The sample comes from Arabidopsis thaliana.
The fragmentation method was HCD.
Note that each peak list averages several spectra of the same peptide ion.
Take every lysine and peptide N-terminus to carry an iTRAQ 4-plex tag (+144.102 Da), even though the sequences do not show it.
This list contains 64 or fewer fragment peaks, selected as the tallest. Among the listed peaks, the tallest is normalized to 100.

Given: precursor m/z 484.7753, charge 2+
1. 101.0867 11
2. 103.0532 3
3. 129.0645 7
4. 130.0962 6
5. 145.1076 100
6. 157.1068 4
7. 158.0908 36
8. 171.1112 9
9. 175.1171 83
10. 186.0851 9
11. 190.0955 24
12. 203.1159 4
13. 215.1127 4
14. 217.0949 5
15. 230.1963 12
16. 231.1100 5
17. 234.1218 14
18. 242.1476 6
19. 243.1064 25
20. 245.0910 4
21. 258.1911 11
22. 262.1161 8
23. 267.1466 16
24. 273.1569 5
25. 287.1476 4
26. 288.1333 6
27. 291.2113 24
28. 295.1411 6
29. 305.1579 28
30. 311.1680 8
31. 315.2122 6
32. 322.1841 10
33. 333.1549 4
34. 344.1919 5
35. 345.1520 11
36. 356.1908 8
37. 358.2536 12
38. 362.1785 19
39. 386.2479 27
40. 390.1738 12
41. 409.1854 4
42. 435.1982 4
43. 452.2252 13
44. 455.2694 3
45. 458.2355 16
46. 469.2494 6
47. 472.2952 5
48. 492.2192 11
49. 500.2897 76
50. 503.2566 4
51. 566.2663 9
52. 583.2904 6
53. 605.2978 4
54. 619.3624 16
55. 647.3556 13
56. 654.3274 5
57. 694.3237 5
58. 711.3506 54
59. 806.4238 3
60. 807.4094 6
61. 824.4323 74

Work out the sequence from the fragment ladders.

The precursor appears at m/z 484.7753 with charge 2+; its neutral mass is 967.536 Da.

Beginning at water plus a proton (19.018), read the y ions from the C-terminus:
y1 175.1171: +156.0993 = R
y2 322.1841: +147.0670 = F
y3 469.2494: +147.0653 = F
y4 583.2904: +114.0410 = N
y5 654.3274: +71.0370 = A
y6 711.3506: +57.0232 = G
From the last y ion to the intact peptide (MH+): 257.19 = L/I with the terminal +144.10

b series from the N-terminal end, starting value H+ (1.007):
b1 258.1911: +257.1838 = L/I with the terminal +144.10
b2 315.2122: +57.0211 = G
b3 386.2479: +71.0357 = A
b4 500.2897: +114.0418 = N
b5 647.3556: +147.0659 = F
End of the b ladder to MH+ - H2O: 303.18 = possibly F + R

The peptide LGANFFR is the match, with a theoretical mass of 967.536 Da. The masses do not tell L from I, so that choice is not read from the ladders.

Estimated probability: 99%
Peak identities:
  175.1171 y1
  322.1841 y2
  469.2494 y3
  583.2904 y4
  654.3274 y5
  711.3506 y6
  258.1911 b1
  315.2122 b2
  386.2479 b3
  500.2897 b4
  647.3556 b5
  157.1068 y1-18
  158.0908 y1-17
  305.1579 y2-17
  452.2252 y3-17
  566.2663 y4-17
  694.3237 y6-17
  230.1963 a1
  358.2536 a3
  472.2952 a4
  619.3624 a5
  129.0645 internal GA
  186.0851 internal AN
  234.1218 internal NF-28
  243.1064 internal GAN
  262.1161 internal NF
  267.1466 internal FF-28
  295.1411 internal FF
  333.1549 internal ANF
  390.1738 internal GANF
  409.1854 internal NFF
  145.1076 cleaved tag